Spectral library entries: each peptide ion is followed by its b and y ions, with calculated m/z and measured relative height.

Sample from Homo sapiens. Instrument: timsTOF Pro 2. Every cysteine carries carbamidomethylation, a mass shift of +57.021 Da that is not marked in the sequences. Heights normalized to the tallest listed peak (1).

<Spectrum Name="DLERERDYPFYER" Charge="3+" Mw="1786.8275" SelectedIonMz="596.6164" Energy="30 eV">
<m_z>356.177 358.161 400.206 437.708 457.720 467.225 539.252 573.272 587.778 614.293 637.794 643.305 661.312 711.346 742.844 799.406 807.365 874.409 989.436</m_z>
<intensity>0.505 0.421 1.000 0.589 0.561 0.514 0.112 0.533 0.542 0.196 0.430 0.243 0.365 0.103 0.439 0.336 0.374 0.430 0.411</intensity>
<annotation>"y5^2" "b3" "b6^2" "y6^2" "b7^2" "y3" "b8^2" "y8^2" "b9^2" "y4" "y9^2" "b5" "b10^2" "y5" "b11^2" "b6" "b12^2" "y6" "y7"</annotation>
</Spectrum>

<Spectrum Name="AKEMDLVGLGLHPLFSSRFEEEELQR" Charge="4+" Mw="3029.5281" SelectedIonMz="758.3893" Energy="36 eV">
<m_z>200.139 460.222 545.304 661.820 787.402 803.389 835.413 883.939 898.474 952.469 1037.521 1094.063 1122.574 1127.613 1264.672</m_z>
<intensity>0.780 0.122 0.305 0.256 0.512 0.134 1.000 0.610 0.122 0.329 0.659 0.402 0.390 0.780 0.122</intensity>
<annotation>"b2" "b4" "y4" "y10^2" "b7" "y6" "y13^2" "y14^2" "b17^2" "y15^2" "y17^2" "y18^2" "y19^2" "b11" "b12"</annotation>
</Spectrum>

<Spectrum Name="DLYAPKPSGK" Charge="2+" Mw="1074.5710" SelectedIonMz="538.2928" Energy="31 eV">
<m_z>229.118 388.219 392.182 463.219 516.314 613.367 684.404 847.467</m_z>
<intensity>0.525 1.000 0.505 0.263 0.242 0.586 0.849 0.717</intensity>
<annotation>"b2" "y4" "b3" "b4" "y5" "y6" "y7" "y8"</annotation>
</Spectrum>